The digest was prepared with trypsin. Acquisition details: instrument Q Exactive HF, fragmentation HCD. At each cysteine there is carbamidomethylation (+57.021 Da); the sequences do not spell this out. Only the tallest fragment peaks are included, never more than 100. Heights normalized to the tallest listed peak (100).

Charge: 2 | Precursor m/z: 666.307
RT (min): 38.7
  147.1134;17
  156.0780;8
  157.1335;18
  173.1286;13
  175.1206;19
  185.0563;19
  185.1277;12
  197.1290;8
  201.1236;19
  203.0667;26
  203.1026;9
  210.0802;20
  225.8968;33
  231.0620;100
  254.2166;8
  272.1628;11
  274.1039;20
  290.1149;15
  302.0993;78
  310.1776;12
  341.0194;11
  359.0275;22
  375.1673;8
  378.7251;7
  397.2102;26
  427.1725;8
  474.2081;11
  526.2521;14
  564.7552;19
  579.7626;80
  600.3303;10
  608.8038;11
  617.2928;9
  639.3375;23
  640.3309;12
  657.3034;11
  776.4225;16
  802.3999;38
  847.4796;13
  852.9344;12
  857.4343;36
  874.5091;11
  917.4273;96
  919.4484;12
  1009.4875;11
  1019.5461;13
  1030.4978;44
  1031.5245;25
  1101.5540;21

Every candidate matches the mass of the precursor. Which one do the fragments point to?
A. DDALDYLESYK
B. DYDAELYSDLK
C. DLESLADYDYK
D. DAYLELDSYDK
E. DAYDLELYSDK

Candidate A, DDALDYLESYK.

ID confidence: almost certain
Peak annotations:
  147.1134 y1+
  157.1335 internal AL-CO
  185.1277 internal AL
  203.0667 a2+
  231.0620 b2+
  274.1039 a3+
  302.0993 b3+
  310.1776 y2+
  397.2102 y3+
  526.2521 y4+
  639.3375 y5+
  657.3034 precursor-H2O++
  802.3999 y6+
  917.4273 y7+
  1101.5540 y9+